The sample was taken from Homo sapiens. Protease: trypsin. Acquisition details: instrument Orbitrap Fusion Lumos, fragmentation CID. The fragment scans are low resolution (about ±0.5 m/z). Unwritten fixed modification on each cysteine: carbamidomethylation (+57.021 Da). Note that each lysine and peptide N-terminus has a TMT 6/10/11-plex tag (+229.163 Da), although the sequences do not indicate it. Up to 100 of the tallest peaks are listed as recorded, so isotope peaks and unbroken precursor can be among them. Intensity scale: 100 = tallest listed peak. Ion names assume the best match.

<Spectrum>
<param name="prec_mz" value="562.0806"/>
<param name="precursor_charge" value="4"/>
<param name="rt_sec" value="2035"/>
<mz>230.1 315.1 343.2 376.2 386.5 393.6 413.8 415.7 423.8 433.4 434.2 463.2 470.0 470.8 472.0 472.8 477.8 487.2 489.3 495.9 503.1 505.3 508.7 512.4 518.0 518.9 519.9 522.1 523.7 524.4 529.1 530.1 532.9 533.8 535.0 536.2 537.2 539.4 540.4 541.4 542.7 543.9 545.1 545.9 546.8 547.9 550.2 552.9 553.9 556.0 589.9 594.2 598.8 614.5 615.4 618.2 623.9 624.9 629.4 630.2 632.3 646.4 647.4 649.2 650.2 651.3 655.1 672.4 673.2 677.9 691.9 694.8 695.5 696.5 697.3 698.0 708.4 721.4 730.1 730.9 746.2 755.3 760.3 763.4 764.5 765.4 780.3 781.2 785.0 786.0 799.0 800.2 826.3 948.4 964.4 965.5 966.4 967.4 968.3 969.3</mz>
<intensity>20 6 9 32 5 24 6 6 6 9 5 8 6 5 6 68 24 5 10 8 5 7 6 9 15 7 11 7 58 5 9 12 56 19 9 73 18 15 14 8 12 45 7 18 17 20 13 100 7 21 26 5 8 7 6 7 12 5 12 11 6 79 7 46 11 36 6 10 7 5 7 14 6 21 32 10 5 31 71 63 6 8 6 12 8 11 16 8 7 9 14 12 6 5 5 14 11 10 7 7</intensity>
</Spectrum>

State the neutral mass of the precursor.
Take the m/z, subtract 1.00728, multiply what remains by 4, and you get 2244.293 Da.

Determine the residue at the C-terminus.
Lysine (K)

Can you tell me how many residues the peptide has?
It contains 13 residues.

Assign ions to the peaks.
646.4 b7 2+
536.2 y2
730.1 b9 2+
472.8 b4 2+ or y10 3+
649.2 y3
651.3 y9 2+
376.2 y1
721.4 b9-H2O 2+
589.9 b6 2+
477.8 y6 2+
537.2 y2 isotope
694.8 b8 2+
799.0 b10 2+
765.4 y11 2+
650.2 y3 isotope
632.3 y3-NH3

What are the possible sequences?
1) EKLDSFLPAHLCK (very strong)

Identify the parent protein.
Putative FERM domain-containing protein FRMD8P1 (FRMD8P1, Q9BZ68), residues 195 to 207; number of other genes with the same peptide: 1.

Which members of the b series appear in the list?
b6, b7, b8, b9 and b10.

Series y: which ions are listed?
y1, y2, y3, y6, y9 and y11.

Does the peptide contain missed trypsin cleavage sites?
Cleavage was missed after K2, for a total of 1.